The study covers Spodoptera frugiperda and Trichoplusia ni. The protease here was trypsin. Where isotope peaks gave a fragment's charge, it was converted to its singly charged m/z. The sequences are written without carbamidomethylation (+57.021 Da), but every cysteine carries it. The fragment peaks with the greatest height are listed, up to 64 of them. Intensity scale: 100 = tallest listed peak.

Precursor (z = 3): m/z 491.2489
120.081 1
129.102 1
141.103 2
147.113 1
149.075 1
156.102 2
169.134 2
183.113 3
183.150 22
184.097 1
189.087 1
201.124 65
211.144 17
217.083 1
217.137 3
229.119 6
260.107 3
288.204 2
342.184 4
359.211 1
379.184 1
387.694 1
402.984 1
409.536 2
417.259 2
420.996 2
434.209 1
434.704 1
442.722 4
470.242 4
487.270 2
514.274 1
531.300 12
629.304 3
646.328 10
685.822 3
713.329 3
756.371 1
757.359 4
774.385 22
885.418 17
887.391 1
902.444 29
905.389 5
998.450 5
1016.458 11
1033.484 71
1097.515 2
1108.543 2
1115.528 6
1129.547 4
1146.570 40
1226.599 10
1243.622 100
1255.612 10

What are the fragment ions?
{"y10": 1243.622, "y8": 1033.484, "a2": 201.124, "y9": 1146.570, "y7": 902.444, "int(LP-28)": 183.150, "y6": 774.385, "int(LP)": 211.144, "y7-17": 885.418, "y4": 531.300, "y8-17": 1016.458, "y5": 646.328, "y10-17": 1226.599, "b2": 229.119, "y6-17": 757.359, "int(PLM)": 342.184, "int(PLMQ)": 470.242, "y7-18^2": 442.722, "y9-17": 1129.547, "y5-17": 629.304, "int(MQ)": 260.107, "int(PLMQQD)": 713.329, "y3": 417.259, "y4-17": 514.274, "y6^2": 387.694, "y6-18": 756.371, "y6-17^2": 379.184, "y1-18": 129.102, "y1": 147.113}

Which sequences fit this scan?
DLPLMQQDNNRK, very strong

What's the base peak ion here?
Identity of m/z 1243.622: y10 - the last 10 residues (PLMQQDNNRK), charge 1+.